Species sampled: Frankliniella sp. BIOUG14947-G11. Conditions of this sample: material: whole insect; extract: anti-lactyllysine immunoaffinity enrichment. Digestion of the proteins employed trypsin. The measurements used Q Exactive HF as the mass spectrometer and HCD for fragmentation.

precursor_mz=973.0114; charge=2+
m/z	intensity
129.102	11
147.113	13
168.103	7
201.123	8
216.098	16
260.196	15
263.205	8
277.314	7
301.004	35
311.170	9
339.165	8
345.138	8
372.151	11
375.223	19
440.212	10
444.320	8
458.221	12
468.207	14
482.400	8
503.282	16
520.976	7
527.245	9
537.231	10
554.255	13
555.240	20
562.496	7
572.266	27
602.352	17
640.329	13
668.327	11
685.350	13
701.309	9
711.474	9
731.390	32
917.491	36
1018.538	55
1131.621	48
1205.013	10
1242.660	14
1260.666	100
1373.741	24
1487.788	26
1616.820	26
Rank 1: LSQENIELTK(+58.01)EVQDLK
Chance of being right: 0.75
Next best: anything else (0.25)
Fragment ions: y(1)-H2O (129.102); y(1) (147.113); b(2) (201.123); int(SQ) (216.098); y(2) (260.196); b(3)-H2O (311.170); int(SQE) (345.138); int(QEN) (372.151); y(3) (375.223); b(4)-H2O (440.212); b(4) (458.221); y(4) (503.282); b(5)-H2O (554.255); b(5)-NH3 (555.240); b(5) (572.266); y(5) (602.352); b(6)-NH3 (668.327); b(6) (685.350); y(6) (731.390); y(7) (917.491); y(8) (1018.538); y(9) (1131.621); y(10)-H2O (1242.660); y(10) (1260.666); y(11) (1373.741); y(12) (1487.788); y(13) (1616.820)